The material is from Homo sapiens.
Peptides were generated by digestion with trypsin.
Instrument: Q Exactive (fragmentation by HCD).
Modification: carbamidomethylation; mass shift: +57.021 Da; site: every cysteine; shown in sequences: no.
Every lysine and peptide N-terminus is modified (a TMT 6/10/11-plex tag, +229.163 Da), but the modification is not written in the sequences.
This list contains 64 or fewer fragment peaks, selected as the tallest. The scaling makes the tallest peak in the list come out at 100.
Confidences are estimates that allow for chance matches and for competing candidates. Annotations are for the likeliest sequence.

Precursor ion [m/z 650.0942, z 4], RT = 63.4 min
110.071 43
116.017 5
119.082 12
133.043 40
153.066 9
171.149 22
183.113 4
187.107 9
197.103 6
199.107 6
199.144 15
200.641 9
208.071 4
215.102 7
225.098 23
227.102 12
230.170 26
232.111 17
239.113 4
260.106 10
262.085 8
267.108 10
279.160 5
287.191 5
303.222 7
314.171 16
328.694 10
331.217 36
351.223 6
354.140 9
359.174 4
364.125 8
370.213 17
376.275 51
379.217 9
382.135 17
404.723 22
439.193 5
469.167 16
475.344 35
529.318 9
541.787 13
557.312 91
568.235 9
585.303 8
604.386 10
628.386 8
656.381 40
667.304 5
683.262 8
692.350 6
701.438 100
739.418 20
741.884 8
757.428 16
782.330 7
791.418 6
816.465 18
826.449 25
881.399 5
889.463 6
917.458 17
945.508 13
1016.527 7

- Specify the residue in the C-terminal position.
  Lysine (K).

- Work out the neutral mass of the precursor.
  From (m/z − 1.00728) × 4 we get 2596.348 Da.

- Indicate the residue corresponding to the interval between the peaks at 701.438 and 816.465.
  The gap comes to 115.027. The residue that fits is aspartate (D), residue mass 115.027.

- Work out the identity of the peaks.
  376.275 y1 +K, 475.344 y2 +V, 604.386 y3 +E, 701.438 y4 +P, 351.223 y4++, 816.465 y5 +D, 945.508 y6 +E, 541.787 y7++ +H, 585.303 y8++ +S, 692.350 y10++ +DV, 741.884 y11++ +V, 791.418 y12++ +V, 331.217 b1 +T, 557.312 b3 +PE, 656.381 b4 +V, 757.428 b5 +T, 917.458 b6 +C, 1016.527 b7 +V, 739.418 b5-H2O, 303.222 a1, 529.318 a3, 628.386 a4, 889.463 a6, 171.149 int(VV-CO), 187.107 int(VS), 197.103 int(SH-CO), 199.107 int(PE-CO), 199.144 int(VV), 215.102 int(VD), 225.098 int(SH), 227.102 int(PE), 232.111 int(CV-CO), 239.113 int(HE-CO), 260.106 int(CV), 262.085 int(TC), 267.108 int(HE), 314.171 int(VVD), 354.140 int(SHE), 359.174 int(CVV), 364.125 int(HED-H2O), 382.135 int(HED), 439.193 int(DVSH), 469.167 int(SHED), 110.071 Imm-H, 133.043 Imm-C(cam), 230.170 cleaved tag

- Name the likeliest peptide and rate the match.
  TPEVTCVVVDVSHEDPEVK
Chance of being right: 0.99
Lower-ranked matches: none found